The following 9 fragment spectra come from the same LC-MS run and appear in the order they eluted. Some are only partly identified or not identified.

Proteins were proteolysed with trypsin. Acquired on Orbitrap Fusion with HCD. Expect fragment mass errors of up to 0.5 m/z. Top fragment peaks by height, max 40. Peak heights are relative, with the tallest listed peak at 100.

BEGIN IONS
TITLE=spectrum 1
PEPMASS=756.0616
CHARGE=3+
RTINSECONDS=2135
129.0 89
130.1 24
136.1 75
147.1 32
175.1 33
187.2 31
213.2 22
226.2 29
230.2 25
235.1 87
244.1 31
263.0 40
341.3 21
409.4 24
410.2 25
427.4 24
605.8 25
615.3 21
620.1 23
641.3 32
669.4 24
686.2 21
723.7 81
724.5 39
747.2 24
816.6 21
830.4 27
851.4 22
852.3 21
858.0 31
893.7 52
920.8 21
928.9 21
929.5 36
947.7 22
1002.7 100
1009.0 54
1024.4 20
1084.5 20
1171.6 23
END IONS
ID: VYFAADEQTLLKN(deam)GNQTKPK, weak, 55% or VYFAADEQTLLKNGN(deam)QTKPK, very weak, 15% or VYFAADEQ(deam)TLLKNGNQTKPK, very weak, 10% or VYFAADEQTLLKNGNQ(deam)TKPK, very weak, 5% or something else, very weak, 15%
The fragments leave the site open.
Peak labels (best match): y1-H2O 129.0, Y immonium 136.1, y1 147.1, y2-H2O 226.2, a2 235.1, y2 244.1, b2 263.0, b3 410.2, y17^3 620.1, y15^2 858.0, y16^2 893.7, y17^2 928.9, b17^2 947.7, y18^2 1002.7, y19^2 1084.5

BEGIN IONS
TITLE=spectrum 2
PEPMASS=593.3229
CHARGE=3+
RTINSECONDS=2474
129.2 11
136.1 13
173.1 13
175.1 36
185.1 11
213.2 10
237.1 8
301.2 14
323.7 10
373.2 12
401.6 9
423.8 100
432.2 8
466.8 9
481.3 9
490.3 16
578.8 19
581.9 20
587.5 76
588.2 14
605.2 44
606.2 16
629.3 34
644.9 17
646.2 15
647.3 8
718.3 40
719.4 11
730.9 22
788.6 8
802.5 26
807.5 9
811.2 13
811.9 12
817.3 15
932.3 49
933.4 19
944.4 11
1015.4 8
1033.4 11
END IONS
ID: (ac)-FKGDDIVDTVTLTRR, strong, 85% or something else, very weak, 15%
Modified residues: acetylation on the N-terminus | Calculated mass: 1776.9370 Da | Order not shown by the fragments: F1-K2, G3-D4, T11-L12, T13-R14
Peak labels: y1 175.1, y5^2 323.7, y6^2 373.2, y7^2 423.8, y3 432.2, b8^2 466.8, y8^2 481.3, b5-NH3 588.2, b5 605.2, b5 iso1 606.2, y5-NH3 629.3, y11^2 644.9, y5 646.2, y5 iso1 647.3, b6 718.3, b6 iso1 719.4, y13^2 730.9, b14^2 802.5, b7 817.3, b8 932.3, b8 iso1 933.4, y8-NH3 944.4, b9-H2O 1015.4, b9 1033.4

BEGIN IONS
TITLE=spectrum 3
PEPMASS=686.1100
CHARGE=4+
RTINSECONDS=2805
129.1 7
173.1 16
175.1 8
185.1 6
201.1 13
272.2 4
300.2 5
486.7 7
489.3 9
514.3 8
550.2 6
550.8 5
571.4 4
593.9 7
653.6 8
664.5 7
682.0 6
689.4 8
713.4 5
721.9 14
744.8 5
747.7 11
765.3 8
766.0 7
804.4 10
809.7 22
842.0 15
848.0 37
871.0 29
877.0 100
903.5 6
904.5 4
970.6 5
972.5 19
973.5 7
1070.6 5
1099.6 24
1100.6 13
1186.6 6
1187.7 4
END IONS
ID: ISN(deam)GEGVERVFQTHSPVVDSISVKR, moderate, 80% or ISNGEGVERVFQ(deam)THSPVVDSISVKR, very weak, 5% or something else, very weak, 15%
The fragments leave the site open.
Peak labels (best match): a2 173.1, y1 175.1, b2 201.1, y4 489.3, y10^2 550.2, y11^2 593.9, y6 689.4, y20^3 747.7, y7 804.4, y22^3 809.7, y23^3 848.0, y24^3 877.0, y8 903.5, y8 iso1 904.5, b20^2 1070.6, y10 1099.6, y10 iso1 1100.6, y11 1186.6, y11 iso1 1187.7

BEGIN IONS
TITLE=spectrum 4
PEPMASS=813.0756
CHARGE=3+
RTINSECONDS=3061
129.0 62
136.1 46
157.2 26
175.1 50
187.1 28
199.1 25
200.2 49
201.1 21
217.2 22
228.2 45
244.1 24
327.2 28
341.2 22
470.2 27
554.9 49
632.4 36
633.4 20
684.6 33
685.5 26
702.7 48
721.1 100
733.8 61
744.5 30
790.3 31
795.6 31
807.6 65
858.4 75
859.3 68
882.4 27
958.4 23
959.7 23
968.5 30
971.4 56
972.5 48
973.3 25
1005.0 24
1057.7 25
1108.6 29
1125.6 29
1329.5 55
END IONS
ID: SEN(deam)GYRTYTQQHLNELTLLR, moderate, 80% or something else, very weak, 20%
Peak labels: Y immonium 136.1, y1 175.1, b2-H2O 199.1, b2 217.2, y9^2 554.9, y17^3 702.7, b12^2 or y12^2 733.8, y6 744.5, b13^2 790.3, y7 858.4, b16^2 968.5, y8 971.4, y9 1108.6, b11 1329.5

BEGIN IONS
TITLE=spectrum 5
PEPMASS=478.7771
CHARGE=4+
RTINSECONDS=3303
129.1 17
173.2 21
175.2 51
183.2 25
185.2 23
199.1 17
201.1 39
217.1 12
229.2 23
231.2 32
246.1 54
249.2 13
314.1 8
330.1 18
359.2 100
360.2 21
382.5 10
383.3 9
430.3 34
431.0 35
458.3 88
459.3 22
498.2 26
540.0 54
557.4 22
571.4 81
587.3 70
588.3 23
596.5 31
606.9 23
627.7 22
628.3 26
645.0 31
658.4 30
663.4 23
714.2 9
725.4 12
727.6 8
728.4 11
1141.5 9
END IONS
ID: LLRN(deam)KVTDAEIAEVLAR, strong, 95%
Modified residues: deamidation on N4 | Calculated mass: 1911.0789 Da | Order not shown by the fragments: L1-V6, T7-E10
Peak labels: y1 175.2, a2 199.1, y2 246.1, y3 359.2, y3 iso1 360.2, y4 458.3, y4 iso1 459.3, b10^2 571.4, y5 587.3, y5 iso1 588.3, b11^2 628.3, y6 658.4, b12^2 663.4, b6 725.4, b13^2 728.4, b10 1141.5

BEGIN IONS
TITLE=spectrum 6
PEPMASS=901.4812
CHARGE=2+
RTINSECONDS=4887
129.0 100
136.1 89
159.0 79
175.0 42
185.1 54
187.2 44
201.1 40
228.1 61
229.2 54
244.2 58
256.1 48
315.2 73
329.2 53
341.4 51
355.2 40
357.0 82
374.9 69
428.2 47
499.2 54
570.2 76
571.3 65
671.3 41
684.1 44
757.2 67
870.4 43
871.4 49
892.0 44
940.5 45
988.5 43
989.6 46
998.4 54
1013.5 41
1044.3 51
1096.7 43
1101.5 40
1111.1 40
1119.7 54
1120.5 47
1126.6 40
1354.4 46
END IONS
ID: AGDIAAAIGLKDVTTGDTL, strong, 85% or something else, very weak, 15%
Modified residues: none | Calculated mass: 1800.9469 Da | Order not shown by the fragments: A1-G2, G9-D12, V13-L19
Peak labels: b2 129.0, b3 244.2, b4 357.0, b5 428.2, b6 499.2, b7 570.2, b12 1096.7, y11 1119.7, y11 iso1 1120.5

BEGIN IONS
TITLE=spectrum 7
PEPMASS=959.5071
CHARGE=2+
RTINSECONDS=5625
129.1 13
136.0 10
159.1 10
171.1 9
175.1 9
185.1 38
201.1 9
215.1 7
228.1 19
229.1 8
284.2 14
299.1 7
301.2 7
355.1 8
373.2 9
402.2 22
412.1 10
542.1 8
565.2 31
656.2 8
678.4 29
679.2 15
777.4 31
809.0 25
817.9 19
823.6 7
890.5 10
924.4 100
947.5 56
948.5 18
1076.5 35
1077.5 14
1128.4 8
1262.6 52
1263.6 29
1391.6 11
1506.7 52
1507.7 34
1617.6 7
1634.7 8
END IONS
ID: LAVQN(deam)EWEGLVIYGAVR, very strong, 98%
Modified residues: deamidation on N5 | Calculated mass: 1916.9996 Da | Order not shown by the fragments: L1-A2, G14-V16
Peak labels: Y immonium 136.0, W immonium 159.1, y1 175.1, b2 185.1, b3 284.2, y4 402.2, b4 412.1, y5 565.2, b6 656.2, y6 678.4, y6 iso1 679.2, y7 777.4, y14-H2O^2 809.0, y14^2 817.9, y8 890.5, y9 947.5, y9 iso1 948.5, y10 1076.5, y10 iso1 1077.5, y11 1262.6, y11 iso1 1263.6, y12 1391.6, y13 1506.7, y13 iso1 1507.7, y14-NH3 1617.6, y14 1634.7

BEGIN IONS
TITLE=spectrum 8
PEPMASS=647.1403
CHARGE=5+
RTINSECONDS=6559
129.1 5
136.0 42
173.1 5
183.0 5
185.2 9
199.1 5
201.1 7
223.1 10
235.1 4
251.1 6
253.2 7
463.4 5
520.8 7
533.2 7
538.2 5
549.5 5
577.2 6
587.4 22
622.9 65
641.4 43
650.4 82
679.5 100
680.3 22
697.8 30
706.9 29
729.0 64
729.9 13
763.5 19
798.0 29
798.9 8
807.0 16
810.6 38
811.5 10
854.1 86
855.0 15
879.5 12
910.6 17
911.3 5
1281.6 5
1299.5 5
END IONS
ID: HN(deam)ERLEFLGDSILSYVIANALYHRFPR, strong, 85% or something else, very weak, 15%
Modified residues: deamidation on N2 | Calculated mass: 3230.6625 Da | Order not shown by the fragments: H1-N2, E3-R4, L5-L8, D10-S11, N19-R27
Peak labels: Y immonium 136.0, b2-H2O 235.1, b2 253.2, b8^2 520.8, b4 538.2, b9^2 549.5, y9^2 587.4, y10^2 622.9, b11^2 650.4, y11^2 679.5, b12-H2O^2 697.8, b12^2 706.9, y12^2 729.0, b14-H2O^2 798.0, b14^2 807.0, y13^2 810.6, y14^2 854.1, b15-H2O^2 879.5, y15^2 910.6, b11-H2O 1281.6, b11 1299.5

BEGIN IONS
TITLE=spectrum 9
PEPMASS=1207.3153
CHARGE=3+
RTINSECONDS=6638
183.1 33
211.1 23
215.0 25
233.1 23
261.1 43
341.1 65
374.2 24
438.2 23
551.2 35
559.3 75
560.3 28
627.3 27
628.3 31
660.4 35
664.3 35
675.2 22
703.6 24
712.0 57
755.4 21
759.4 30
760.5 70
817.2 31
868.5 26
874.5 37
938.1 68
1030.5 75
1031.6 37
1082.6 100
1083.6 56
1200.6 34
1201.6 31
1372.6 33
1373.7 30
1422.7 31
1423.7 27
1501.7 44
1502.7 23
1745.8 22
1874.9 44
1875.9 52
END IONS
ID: ITLQNGKLN(deam)VPENPIIPYIEGDGIGVDVTPAMLK, moderate, 65% or ITLQN(deam)GKLNVPENPIIPYIEGDGIGVDVTPAMLK, very weak, 25%
The fragments leave the site open.
Peak labels (best match): b2 215.0, y3-NH3 374.2, b4-H2O 438.2, y5 559.3, y5 iso1 560.3, b6 627.3, y6 660.4, b13^2 712.0, b7 755.4, y7 759.4, b14^2 760.5, b15^2 817.2, b8 868.5, y8 874.5, y18^2 938.1, y10 1030.5, y10 iso1 1031.6, b10 1082.6, b10 iso1 1083.6, y12 1200.6, y12 iso1 1201.6, y14 1372.6, b13 1422.7, b13 iso1 1423.7, y15 1501.7, y15 iso1 1502.7, b16 1745.8, y18 1874.9, y18 iso1 1875.9